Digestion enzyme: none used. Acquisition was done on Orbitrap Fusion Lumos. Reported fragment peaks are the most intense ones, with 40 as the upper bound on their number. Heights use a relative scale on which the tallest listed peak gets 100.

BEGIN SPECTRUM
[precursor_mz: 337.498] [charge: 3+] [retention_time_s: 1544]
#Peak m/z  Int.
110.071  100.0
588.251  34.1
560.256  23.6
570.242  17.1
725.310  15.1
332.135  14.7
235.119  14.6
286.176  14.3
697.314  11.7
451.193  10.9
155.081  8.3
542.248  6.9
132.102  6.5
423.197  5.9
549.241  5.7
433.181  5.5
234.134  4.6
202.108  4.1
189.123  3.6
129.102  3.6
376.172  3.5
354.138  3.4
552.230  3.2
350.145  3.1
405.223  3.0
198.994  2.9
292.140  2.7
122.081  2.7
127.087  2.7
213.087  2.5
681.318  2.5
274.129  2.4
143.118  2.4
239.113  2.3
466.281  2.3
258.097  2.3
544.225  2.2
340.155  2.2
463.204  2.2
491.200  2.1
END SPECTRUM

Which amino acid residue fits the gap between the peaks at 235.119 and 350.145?
The gap amounts to 115.026; the matching residue is aspartate (D) at residue mass 115.027.

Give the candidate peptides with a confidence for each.
HPDTHHPGL (very high, 99%)

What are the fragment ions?
110.071 (immonium H), 127.087 (internal PG-CO), 132.102 (y1), 155.081 (internal PG), 189.123 (y2), 213.087 (internal PD), 235.119 (b2), 239.113 (internal TH), 286.176 (y3), 292.140 (internal HPG), 332.135 (b3-H2O), 350.145 (b3), 354.138 (internal DTH), 376.172 (internal THH), 405.223 (y4-H2O), 423.197 (a4), 433.181 (b4-H2O), 451.193 (b4), 491.200 (internal DTHH), 560.256 (a5), 570.242 (b5-H2O), 588.251 (b5), 697.314 (a6), 725.310 (b6)

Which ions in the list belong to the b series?
b2, b3, b4, b5 and b6.

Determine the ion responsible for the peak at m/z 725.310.
m/z 725.310 corresponds to b6, i.e. the first 6 residues (HPDTHH), charge 1+.

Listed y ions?
y1, y2 and y3.